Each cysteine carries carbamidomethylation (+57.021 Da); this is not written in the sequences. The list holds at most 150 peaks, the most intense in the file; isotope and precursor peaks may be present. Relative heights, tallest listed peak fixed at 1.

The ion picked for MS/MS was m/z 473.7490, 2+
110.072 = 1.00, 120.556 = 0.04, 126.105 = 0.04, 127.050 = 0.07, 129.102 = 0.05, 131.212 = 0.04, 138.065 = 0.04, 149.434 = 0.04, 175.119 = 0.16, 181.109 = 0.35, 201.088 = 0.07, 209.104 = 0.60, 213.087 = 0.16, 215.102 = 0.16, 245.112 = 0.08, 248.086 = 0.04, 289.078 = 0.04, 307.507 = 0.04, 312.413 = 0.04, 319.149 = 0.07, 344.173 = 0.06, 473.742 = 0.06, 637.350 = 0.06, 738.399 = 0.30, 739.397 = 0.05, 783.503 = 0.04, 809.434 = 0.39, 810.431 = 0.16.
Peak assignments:
- y1 +R, 175.119
- y4 +YLW, 637.350
- y5 +T, 738.399
- y6 +A, 809.434
- b2 +HA, 209.104
- y2-NH3, 344.173
- a2, 181.109
- immonium H, 110.072
- y5 M+1, 739.397
- y6 M+1, 810.431
Possible peptides:
1. HATYLWR	95%
Elemental formula: C45H63N13O10
Calculated mass: 945.4821 Da
Precursor mass error: +1.4 ppm
Backbone bonds with an ion: 4 of 6
Protein match: Semaphorin-7A (Sema7a, Q9QUR8)
Protein positions: 570-576
Organism: Mus musculus
Order taken from the database: Y4-W6

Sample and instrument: Species in the dataset: Homo sapiens and Mus musculus. Recorded for this sample: material: cerebrospinal fluid. Digestion protease: trypsin. Precursors were fragmented using HCD; instrument: Q Exactive.